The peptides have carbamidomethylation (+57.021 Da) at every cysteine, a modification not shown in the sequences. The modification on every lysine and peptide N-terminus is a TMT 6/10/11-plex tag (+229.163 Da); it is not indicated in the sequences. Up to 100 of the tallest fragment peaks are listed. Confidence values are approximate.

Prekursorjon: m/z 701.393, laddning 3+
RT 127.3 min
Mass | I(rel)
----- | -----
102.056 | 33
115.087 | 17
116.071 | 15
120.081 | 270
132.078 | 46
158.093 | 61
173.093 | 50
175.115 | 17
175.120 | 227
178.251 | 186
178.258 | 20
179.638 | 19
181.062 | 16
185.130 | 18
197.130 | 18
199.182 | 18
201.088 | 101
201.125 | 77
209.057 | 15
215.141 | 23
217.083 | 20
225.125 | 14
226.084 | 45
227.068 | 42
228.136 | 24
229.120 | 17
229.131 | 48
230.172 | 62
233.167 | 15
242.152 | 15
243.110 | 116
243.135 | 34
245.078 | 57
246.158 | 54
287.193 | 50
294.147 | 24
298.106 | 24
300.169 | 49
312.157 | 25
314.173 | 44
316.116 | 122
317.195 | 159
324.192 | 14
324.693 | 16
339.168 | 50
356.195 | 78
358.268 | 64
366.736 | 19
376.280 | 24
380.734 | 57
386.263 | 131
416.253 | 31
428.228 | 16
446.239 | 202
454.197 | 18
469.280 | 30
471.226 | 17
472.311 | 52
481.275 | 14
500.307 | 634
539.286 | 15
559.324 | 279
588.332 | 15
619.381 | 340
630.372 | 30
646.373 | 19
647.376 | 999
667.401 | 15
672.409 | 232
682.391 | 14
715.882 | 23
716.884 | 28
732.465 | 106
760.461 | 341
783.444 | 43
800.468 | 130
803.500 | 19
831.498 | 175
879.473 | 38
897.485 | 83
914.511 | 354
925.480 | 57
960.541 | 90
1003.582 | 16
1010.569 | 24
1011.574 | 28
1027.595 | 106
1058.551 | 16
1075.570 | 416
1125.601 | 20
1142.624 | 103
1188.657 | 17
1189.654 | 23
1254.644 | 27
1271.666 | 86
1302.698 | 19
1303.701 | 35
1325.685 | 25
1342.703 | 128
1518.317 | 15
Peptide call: GVNFIAEDINQLIEAAR
How sure: 99%
Modified residues: only the fixed ones
Elemental formula: C90[13C]4H153N24[15N]O29
Calculated monoisotopic mass: 2101.1371 Da
Backbone bonds with an ion: 16 of 16
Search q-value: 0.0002
Protein: AAA ATPase central domain protein (Dhaf_3309, B8G2H7)
Protein positions: 101-117
Measured neutral mass: 2101.157 Da
Residues whose order the peaks leave open: none
Fragment ions: 175.120 y1, 246.158 y2, 317.195 y3, 446.239 y4, 559.324 y5, 672.409 y6, 800.468 y7, 914.511 y8, 1027.595 y9, 1142.624 y10, 1271.666 y11, 1342.703 y12, 287.193 b1, 386.263 b2, 500.307 b3, 647.376 b4, 760.461 b5, 831.498 b6, 960.541 b7, 1075.570 b8, 1188.657 b9, 1302.698 b10, 158.093 y1-NH3, 229.131 y2-NH3, 300.169 y3-NH3, 428.228 y4-H2O, 783.444 y7-NH3, 897.485 y8-NH3, 1010.569 y9-NH3, 1125.601 y10-NH3, 1254.644 y11-NH3, 1325.685 y12-NH3, 1058.551 b8-NH3, 358.268 a2, 472.311 a3, 619.381 a4, 732.465 a5, 803.500 a6, 173.093 AE-CO internal, 185.130 IA internal, 201.088 AE internal, 201.125 DI-CO internal, 215.141 IE-CO internal, 217.083 ED-CO internal, 225.125 IE-H2O internal, 227.068 ED-H2O internal, 228.136 IN internal, 229.120 DI internal, 242.152 QL internal, 243.110 NQ internal, 243.135 IE internal, 245.078 ED internal, 298.106 AED-H2O internal, 314.173 IAE internal, 316.116 AED internal, 356.195 INQ internal, 469.280 INQL internal, 471.226 DINQ internal, 102.056 immonium E, 120.081 immonium F, 230.172 tag ion, 1011.574 y9-NH3 iso1, 1189.654 b9 iso1

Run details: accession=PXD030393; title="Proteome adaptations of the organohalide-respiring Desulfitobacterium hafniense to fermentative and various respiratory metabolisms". The analysed material came from Desulfitobacterium hafniense DCB-2. Conditions of this sample: strain: DCB-2; material: cells; extract: OFF-Gel peptide fraction; fraction: 01. Enzyme: trypsin. Mass spectrometer: Orbitrap Fusion Lumos. Fragmentation method: HCD.